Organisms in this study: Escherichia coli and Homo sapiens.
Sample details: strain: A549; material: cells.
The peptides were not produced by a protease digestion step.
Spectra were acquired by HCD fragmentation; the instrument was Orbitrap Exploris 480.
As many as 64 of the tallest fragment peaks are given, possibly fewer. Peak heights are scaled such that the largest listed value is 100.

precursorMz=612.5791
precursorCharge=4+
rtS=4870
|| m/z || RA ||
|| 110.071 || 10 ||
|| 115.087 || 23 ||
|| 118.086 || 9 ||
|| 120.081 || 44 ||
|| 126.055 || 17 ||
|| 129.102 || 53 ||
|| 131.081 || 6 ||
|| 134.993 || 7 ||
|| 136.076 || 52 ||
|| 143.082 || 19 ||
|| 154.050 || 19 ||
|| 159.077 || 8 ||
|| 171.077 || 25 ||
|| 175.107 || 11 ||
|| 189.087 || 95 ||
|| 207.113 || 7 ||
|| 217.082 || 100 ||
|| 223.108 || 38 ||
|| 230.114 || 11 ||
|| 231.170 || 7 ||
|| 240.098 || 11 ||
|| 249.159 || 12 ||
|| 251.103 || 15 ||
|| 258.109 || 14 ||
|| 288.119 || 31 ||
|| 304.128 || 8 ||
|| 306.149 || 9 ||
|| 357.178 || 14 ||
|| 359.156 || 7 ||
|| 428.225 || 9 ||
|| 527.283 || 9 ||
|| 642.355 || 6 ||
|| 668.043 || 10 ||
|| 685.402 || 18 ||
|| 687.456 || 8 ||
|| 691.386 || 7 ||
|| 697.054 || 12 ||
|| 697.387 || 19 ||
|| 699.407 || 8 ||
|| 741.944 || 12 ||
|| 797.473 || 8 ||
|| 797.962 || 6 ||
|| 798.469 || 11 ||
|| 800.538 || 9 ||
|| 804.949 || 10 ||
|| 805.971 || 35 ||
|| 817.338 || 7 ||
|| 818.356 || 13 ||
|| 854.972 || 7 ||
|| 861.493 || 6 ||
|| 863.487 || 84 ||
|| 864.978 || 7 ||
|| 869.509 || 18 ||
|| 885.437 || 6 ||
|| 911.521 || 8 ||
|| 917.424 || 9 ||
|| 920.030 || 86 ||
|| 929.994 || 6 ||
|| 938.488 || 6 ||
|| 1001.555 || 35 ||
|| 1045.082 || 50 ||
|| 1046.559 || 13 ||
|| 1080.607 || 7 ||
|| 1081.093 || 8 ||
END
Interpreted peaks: y1 +V at 118.086, y2 +L at 231.170, y6 at 687.456, y7 +I at 800.538, y11(2+) at 685.402, y12(2+) +I at 741.944, y13(2+) +Q at 805.971, y14(2+) +D at 863.487, y15(2+) +L at 920.030, y16(2+) +Y at 1001.555, y16(3+) at 668.043, y17(2+) +S at 1045.082, y17(3+) at 697.054, b2 +SE at 217.082, b3 +A at 288.119, b4 +A at 359.156, y14-NH3(2+) at 854.972, y15-NH3(2+) at 911.521, a2 at 189.087, int(AA-CO) at 115.087, int(AS-CO) at 131.081, int(AA) at 143.082, int(AS) at 159.077, int(SY-CO) at 223.108, int(AAS) at 230.114, int(SY) at 251.103, int(LDQ) at 357.178, immonium Y at 136.076, y17(3+)+i at 697.387
Candidate sequences:
- SEAASYLDQISRYYITRAKLV (99%)
Chemical formula: C110H175N29O34
Precursor mass error: +0.7 ppm
Share of listed intensity explained: 66%
Backbone bonds with an ion: 13 of 20
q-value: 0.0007
Organism: Homo sapiens
Neutral mass: 2446.287 Da
Order not fixed by the main ion series: S1-E2, S11-Y14, T16-K19